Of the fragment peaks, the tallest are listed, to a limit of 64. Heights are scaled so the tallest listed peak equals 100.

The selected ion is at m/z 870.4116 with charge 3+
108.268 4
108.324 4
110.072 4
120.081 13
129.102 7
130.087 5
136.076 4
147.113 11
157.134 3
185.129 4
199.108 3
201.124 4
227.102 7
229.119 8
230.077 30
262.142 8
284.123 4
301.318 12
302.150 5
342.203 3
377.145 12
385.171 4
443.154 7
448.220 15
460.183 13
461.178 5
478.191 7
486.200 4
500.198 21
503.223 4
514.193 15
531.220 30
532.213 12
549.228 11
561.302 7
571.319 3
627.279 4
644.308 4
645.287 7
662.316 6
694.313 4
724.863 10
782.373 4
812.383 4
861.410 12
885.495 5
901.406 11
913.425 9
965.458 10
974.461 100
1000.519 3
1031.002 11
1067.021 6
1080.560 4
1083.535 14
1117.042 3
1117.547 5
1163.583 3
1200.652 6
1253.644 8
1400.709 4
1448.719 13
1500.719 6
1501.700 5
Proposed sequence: DNFTAIPEGTN(deam)GVEERMSVIWDK - secure, 99%
PTMs: deamidation on N11
Precursor error: +0.6 ppm
Intensity explained: 70%
Cleavages seen: 13 of 22
Protein match: Dihydropyrimidinase-related protein 3 (Dpysl3, Q62188)
Organism: Mus musculus
Order not shown by the fragments: D1-N2, P7-E8, G9-T10, G12-E14, E15-V19
Interpreted peaks: 120.081 is immonium F | 129.102 is y1-H2O | 130.087 is y1-NH3 | 147.113 is y1 | 157.134 is internal AI-CO | 185.129 is internal AI | 199.108 is internal PE-CO | 201.124 is internal VE-CO | 227.102 is internal PE | 229.119 is internal VE | 230.077 is b2 | 262.142 is y2 | 284.123 is internal PEG | 377.145 is b3 | 385.171 is internal PEGT | 448.220 is y3 | 460.183 is b4-H2O | 478.191 is b4 | 500.198 is internal PEGTN(deam) | 531.220 is b5-H2O | 549.228 is b5 | 561.302 is y4 | 644.308 is b6-H2O | 645.287 is b6-NH3 | 662.316 is b6 | 724.863 is y12 2+ | 782.373 is y13 2+ | 861.410 is y15 2+ | 965.458 is y17-H2O 2+ | 974.461 is y17 2+ | 1031.002 is y18 2+ | 1117.042 is y20 2+ | 1117.547 is y20 2+ isotope | 1163.583 is y9 | 1448.719 is y12

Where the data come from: The sample is from Mus musculus. Experimental condition: strain: C57BL/10J; extract: SDS lysate, MED FASP LysC and trypsin digest. Proteolytic enzyme: trypsin. Run on Q Exactive HF, fragmented with HCD.